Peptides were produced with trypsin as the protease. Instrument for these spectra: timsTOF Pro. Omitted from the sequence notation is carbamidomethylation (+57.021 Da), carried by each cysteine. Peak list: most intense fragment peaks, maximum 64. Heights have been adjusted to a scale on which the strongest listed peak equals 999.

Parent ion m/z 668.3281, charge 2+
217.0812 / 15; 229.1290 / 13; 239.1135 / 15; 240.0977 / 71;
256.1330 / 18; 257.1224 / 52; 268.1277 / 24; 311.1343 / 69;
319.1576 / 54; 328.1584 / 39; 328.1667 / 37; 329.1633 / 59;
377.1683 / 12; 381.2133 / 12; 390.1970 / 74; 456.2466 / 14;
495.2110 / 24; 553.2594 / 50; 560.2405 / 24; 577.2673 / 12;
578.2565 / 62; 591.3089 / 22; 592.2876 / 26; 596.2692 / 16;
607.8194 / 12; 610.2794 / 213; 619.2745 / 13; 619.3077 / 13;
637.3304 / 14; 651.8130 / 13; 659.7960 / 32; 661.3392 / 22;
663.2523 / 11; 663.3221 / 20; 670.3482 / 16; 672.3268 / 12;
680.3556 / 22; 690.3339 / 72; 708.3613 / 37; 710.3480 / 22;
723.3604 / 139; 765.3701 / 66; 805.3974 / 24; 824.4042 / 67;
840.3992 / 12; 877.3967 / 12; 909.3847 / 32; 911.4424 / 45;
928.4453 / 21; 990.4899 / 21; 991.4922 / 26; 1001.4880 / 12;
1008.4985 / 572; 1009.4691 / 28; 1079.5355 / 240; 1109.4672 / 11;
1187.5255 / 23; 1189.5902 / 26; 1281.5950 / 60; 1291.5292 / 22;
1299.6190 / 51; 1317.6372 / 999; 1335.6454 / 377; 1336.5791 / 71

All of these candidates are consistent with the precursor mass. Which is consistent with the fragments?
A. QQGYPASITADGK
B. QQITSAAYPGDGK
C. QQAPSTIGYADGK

The answer is C, QQAPSTIGYADGK.

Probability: 0.99
Labelled peaks: 1008.4985 is y10+ | 1335.6454 is precursor+ | 1079.5355 is y11+ | 610.2794 is y6+ | 723.3604 is y7+ | 390.1970 is y4+ | 240.0977 is b2-NH3+ | 311.1343 is b3-NH3+ | 824.4042 is y8+ | 765.3701 is b8-H2O+ | 319.1576 is y3+ | 257.1224 is b2+ | 553.2594 is y5+ | 911.4424 is y9+ | 328.1584 is b3+ | 708.3613 is b7-H2O+ | 1189.5902 is y12-H2O+ | 991.4922 is y10-H2O+ isotope | 495.2110 is b5-NH3+ | 990.4899 is y10-H2O+ | 928.4453 is b9-H2O+ | 596.2692 is b6-NH3+ | 239.1135 is b2-H2O+ | 229.1290 is a2+ | 619.3077 is int. PSTIGY
Another precursor seems to contribute: VQAEMDAAM(ox)QAR, 2+, precursor 668.80. Ions: 592.2876 is y5+ | 663.3221 is y6+ | 909.3847 is y8+ | 1109.4672 is y10+